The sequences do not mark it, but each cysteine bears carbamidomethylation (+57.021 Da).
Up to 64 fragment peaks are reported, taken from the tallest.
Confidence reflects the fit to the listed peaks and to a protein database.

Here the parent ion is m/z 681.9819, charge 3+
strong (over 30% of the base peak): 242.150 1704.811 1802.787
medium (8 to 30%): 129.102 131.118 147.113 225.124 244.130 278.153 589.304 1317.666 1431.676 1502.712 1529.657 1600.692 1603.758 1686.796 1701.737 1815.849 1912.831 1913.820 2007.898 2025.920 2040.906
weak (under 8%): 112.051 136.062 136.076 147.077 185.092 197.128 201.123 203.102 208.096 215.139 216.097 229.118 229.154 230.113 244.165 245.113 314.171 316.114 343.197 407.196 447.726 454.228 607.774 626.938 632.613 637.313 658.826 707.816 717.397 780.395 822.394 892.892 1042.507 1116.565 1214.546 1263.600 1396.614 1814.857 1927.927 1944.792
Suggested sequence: LQTTADEAGDNLKS[Phospho]LEMK
Confidence: firm, 99%
Could also be: n/a
Chemical formula: C81H139N22O35PS | Theoretical neutral mass: 2042.9232 Da | Explained intensity: 72% | Bonds covered: 10 of 17 | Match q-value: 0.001 | Protein: Tropomyosin (A0A913WTM8) | Protein positions: 159-176 | Taxon: Exaiptasia diaphana | Order not fixed by the main ion series: L1-Q2, E7-A8, G9-D10, N11-L15
Fragment ions: 129.102 = y1-H2O | 147.113 = y1 | 185.092 = internal-TT-H2O | 203.102 = internal-TT | 225.124 = b2-NH3 | 230.113 = internal-QT | 242.150 = b2 | 278.153 = y2 | 316.114 = internal-ADE | 343.197 = b3 | 407.196 = y3 | 589.304 = y5-H3PO4 | 607.774 = y10^2+ | 658.826 = y12-H3PO4^2+ | 707.816 = y12^2+ | 717.397 = y6-H3PO4 | 892.892 = y16-H2O^2+ | 1042.507 = y8 | 1116.565 = y10-H3PO4 | 1214.546 = y10 | 1396.614 = y12-H2O | 1431.676 = y13-H3PO4 | 1502.712 = y14-H3PO4 | 1529.657 = y13 | 1600.692 = y14 | 1603.758 = y15-H3PO4 | 1701.737 = y15 | 1704.811 = y16-H3PO4 | 1802.787 = y16 | 1912.831 = y17-H2O | 1913.820 = y17-NH3

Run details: Material from Exaiptasia diaphana was analysed. Sample conditions: material: whole anemones; extract: TiO2 phosphopeptide enrichment after high pH fractionation. Protease: trypsin. Processing: isotope clusters collapsed and converted to charge 1; other peaks left as measured.